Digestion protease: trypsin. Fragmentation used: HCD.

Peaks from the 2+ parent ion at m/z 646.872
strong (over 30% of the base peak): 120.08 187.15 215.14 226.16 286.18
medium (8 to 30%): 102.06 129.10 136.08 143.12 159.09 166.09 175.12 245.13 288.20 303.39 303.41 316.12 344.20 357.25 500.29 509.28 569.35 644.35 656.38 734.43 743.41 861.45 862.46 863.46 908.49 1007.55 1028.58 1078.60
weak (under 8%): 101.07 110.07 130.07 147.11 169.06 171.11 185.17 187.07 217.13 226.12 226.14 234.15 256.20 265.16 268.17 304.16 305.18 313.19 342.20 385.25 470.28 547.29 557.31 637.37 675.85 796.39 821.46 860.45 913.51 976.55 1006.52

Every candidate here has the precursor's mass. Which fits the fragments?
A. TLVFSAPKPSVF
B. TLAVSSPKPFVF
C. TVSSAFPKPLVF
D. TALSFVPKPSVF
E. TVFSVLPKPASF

Selected: B, TLAVSSPKPFVF.

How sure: 99%
Explained peaks:
- y1, 166.09
- y2, 265.16
- y4, 509.28
- y5, 637.37
- y6, 734.43
- y7, 821.46
- y8, 908.49
- y9, 1007.55
- y10, 1078.60
- b2, 215.14
- b3, 286.18
- b4, 385.25
- b10, 1028.58
- b3-H2O, 268.17
- a2, 187.15
- a4, 357.25
- AV-CO internal, 143.12
- AV internal, 171.11
- PF-CO internal, 217.13
- PK internal, 226.16
- PF internal, 245.13
- SPK internal, 313.19
- PFV internal, 344.20
- PKPF internal, 470.28
- PKPFV internal, 569.35
- imm F, 120.08